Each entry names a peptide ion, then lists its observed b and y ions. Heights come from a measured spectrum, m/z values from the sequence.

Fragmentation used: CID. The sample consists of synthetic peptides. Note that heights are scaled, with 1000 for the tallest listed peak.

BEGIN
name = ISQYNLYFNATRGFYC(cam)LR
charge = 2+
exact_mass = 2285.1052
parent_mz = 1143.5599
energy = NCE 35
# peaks
448.234,98 y(3)
492.245,33 b(4)
572.290,82 y(9)^2
606.288,229 b(5)
611.297,148 y(4)
629.311,82 y(10)^2
702.846,213 y(11)^2
719.372,197 b(6)
736.370,66 b(12)^2
758.365,131 y(5)
764.881,49 b(13)^2
784.377,197 y(12)^2
815.387,1000 y(6)
838.415,33 b(14)^2
840.919,262 y(13)^2
882.436,131 b(7)
897.941,197 y(14)^2
919.947,33 b(15)^2
971.488,82 y(7)
979.473,672 y(15)^2
999.962,33 b(16)^2
1029.504,98 b(8)
1043.502,246 y(16)^2
1056.504,82 b(17)^2
1072.536,131 y(8)
1087.018,229 y(17)^2
1214.584,82 b(10)
1257.616,33 y(10)
1404.684,115 y(11)
1471.733,541 b(12)
1528.754,82 b(13)
1567.747,49 y(12)
1675.823,279 b(14)
1680.832,33 y(13)
1838.886,312 b(15)
1998.917,148 b(16)
END

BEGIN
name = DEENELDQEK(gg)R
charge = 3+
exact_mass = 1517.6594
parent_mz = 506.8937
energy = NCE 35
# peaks
175.119,40 y(1)
209.132,20 y(2)^2
245.077,250 b(2)
273.653,10 y(3)^2
337.683,70 y(4)^2
374.119,60 b(3)
395.196,180 y(5)^2
417.257,80 y(2)
451.738,260 y(6)^2
488.162,140 b(4)
516.259,40 y(7)^2
546.299,60 y(3)
573.281,470 y(8)^2
617.205,70 b(5)
637.802,1000 y(9)^2
672.781,40 b(10)^2
674.358,60 y(4)
702.323,80 y(10)^2
730.289,20 b(6)
789.385,50 y(5)
845.316,20 b(7)
902.469,20 y(6)
END

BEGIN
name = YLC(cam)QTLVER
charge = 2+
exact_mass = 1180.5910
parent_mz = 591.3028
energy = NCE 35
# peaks
175.119,30 y(1)
277.155,190 b(2)
304.162,160 y(2)
403.230,270 y(3)
437.185,220 b(3)
453.229,840 y(7)^2
509.771,90 y(8)^2
516.314,170 y(4)
565.244,90 b(4)
617.362,290 y(5)
666.292,70 b(5)
745.420,370 y(6)
779.376,90 b(6)
878.444,80 b(7)
905.451,1000 y(7)
1007.487,50 b(8)
1018.535,20 y(8)
END

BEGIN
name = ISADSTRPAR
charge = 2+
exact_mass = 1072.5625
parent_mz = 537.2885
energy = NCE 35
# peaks
175.119,90 y(1)
201.123,20 b(2)
300.682,20 y(5)^2
343.209,220 y(3)
344.198,1000 y(6)^2
387.187,30 b(4)
401.712,70 y(7)^2
437.230,90 y(8)^2
450.233,20 b(9)^2
480.746,120 y(9)^2
499.310,20 y(4)
687.390,30 y(6)
731.368,140 b(7)
802.417,20 y(7)
873.454,20 y(8)
899.458,140 b(9)
END

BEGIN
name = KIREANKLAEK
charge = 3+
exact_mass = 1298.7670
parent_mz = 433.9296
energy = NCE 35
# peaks
147.113,121 y(1)
299.687,30 b(5)^2
347.193,121 y(3)
351.711,61 y(6)^2
387.229,212 y(7)^2
398.287,30 b(3)
420.756,485 b(7)^2
451.751,91 y(8)^2
460.277,303 y(4)
477.298,91 b(8)^2
512.817,182 b(9)^2
527.330,91 b(4)
529.801,151 y(9)^2
577.338,1000 b(10)^2
586.343,667 y(10)^2
588.372,61 y(5)
712.410,61 b(6)
END

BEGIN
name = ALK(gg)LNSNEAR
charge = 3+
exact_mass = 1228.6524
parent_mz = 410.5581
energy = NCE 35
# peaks
175.119,30 y(1)
185.128,210 b(2)
245.124,20 y(4)^2
246.156,110 y(2)
270.679,10 b(4)^2
288.640,70 y(5)^2
327.700,60 b(5)^2
345.662,80 y(6)^2
371.216,60 b(6)^2
375.199,140 y(3)
402.204,180 y(7)^2
427.266,130 b(3)
428.238,50 b(7)^2
489.242,140 y(4)
492.759,30 b(8)^2
523.273,1000 y(8)^2
528.278,10 b(9)^2
540.350,70 b(4)
576.274,110 y(5)
579.815,30 y(9)^2
654.393,40 b(5)
690.317,20 y(6)
741.425,10 b(6)
END

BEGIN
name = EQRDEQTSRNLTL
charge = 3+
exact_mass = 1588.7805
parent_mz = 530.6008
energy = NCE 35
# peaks
233.150,193 y(2)
329.643,24 b(5)^2
393.672,60 b(6)^2
402.732,36 y(7)^2
444.196,48 b(7)^2
460.277,36 y(4)
466.762,24 y(8)^2
565.763,48 b(9)^2
616.378,36 y(5)
622.784,36 b(10)^2
658.279,24 b(5)
666.847,24 y(11)^2
679.326,735 b(11)^2
703.410,181 y(6)
729.850,1000 b(12)^2
730.876,928 y(12)^2
786.338,24 b(6)
804.457,133 y(7)
END

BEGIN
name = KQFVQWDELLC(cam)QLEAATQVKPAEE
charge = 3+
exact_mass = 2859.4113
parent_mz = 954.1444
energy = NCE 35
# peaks
445.193,247 y(4)
503.298,27 b(4)
573.288,315 y(5)
631.356,27 b(5)
672.356,219 y(6)
787.380,14 y(14)^2
788.385,27 b(12)^2
800.415,68 y(7)
817.436,27 b(6)
844.927,41 b(13)^2
901.463,164 y(8)
909.448,82 b(14)^2
972.500,82 y(9)
980.485,137 b(16)^2
1022.499,55 y(18)^2
1031.009,151 b(17)^2
1043.537,55 y(10)
1095.038,384 b(18)^2
1144.573,1000 b(19)^2
1172.579,41 y(11)
1174.589,27 b(9)
1208.620,479 b(20)^2
1285.663,14 y(12)
1287.673,41 b(10)
1292.665,110 b(22)^2
1357.186,164 b(23)^2
END